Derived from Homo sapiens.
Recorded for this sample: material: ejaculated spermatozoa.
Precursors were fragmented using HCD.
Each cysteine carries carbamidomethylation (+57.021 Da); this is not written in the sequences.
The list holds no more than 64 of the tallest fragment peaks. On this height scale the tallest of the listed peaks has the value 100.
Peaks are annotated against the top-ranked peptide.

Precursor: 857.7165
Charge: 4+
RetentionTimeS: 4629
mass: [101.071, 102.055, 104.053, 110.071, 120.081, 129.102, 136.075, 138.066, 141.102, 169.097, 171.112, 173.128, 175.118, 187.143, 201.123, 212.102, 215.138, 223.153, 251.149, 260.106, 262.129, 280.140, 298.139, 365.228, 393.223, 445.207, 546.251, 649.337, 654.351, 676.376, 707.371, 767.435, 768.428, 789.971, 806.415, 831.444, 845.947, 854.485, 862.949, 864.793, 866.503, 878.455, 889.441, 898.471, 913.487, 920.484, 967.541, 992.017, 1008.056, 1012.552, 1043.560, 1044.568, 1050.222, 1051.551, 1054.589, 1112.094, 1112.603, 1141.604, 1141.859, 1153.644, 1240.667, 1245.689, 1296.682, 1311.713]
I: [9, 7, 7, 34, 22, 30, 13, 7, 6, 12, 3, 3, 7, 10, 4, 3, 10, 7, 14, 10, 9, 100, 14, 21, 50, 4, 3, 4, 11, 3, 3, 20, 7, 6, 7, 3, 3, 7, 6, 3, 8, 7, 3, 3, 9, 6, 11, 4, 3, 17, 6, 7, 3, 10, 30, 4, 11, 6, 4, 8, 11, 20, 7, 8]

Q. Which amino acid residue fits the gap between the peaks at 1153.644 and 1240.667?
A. Peak-to-peak difference 87.023; matches serine (S), residue mass 87.032.

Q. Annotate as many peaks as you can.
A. 102.06 immonium E, 110.07 immonium H, 120.08 immonium F, 136.08 immonium Y, 141.10 int. PA-CO, 169.10 int. PA, 171.11 int. AV, 173.13 int. SL-CO, 175.12 y1, 187.14 int. LT-CO, 201.12 int. SL, 215.14 int. LT, 223.15 int. HL-CO, 251.15 int. HL, 262.13 b3-H2O, 280.14 b3, 298.14 int. PAE, 365.23 a4, 393.22 b4, 445.21 int. PAEF, 546.25 int. PAEFT, 654.35 y5, 707.37 b14 2+, 767.44 y6, 866.50 y7, 913.49 y25 3+, 920.48 b18-NH3 2+, 967.54 y8, 1008.06 y18 2+, 1012.55 y28 3+, 1043.56 y19 2+, 1050.22 y29 3+, 1054.59 y9, 1112.09 y20 2+, 1153.64 y10, 1240.67 y11, 1245.69 y23 2+, 1311.71 y12

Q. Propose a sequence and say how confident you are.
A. AAHLPAEFTPAVHASLDKFLASVSTVLTSKYR
Confidence in the match: 99%